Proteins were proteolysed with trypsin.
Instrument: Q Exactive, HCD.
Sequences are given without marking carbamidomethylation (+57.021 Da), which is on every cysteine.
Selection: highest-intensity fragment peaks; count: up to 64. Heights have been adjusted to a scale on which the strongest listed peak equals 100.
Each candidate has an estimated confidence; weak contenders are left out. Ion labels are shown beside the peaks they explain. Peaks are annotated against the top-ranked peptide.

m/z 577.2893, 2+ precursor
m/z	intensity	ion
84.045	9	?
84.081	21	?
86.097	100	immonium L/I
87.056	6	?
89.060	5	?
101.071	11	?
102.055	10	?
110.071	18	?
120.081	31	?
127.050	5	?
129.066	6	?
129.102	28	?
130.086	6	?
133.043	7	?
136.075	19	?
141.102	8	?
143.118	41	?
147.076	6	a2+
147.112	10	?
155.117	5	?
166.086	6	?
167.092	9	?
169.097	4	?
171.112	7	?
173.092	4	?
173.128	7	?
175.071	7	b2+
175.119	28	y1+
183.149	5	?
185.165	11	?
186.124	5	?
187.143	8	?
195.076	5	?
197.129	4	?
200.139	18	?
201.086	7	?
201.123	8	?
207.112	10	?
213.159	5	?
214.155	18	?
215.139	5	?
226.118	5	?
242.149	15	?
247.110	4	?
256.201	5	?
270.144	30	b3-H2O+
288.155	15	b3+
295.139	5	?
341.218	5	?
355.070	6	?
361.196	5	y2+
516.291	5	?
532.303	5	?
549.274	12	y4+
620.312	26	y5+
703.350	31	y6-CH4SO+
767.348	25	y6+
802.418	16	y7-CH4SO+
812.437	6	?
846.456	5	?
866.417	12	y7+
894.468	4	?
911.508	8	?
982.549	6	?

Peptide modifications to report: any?
Yes. To report: oxidation on M5.

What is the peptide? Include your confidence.
SSLVM[Oxidation]ASTWR, 0.99

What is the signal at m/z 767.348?
The ion observed at m/z 767.348 is y6+. It represents the last 6 residues (MASTWR), charge 1+.

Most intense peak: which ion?
Peak at m/z 86.097, assigned immonium L/I: the immonium ion of leucine or isoleucine.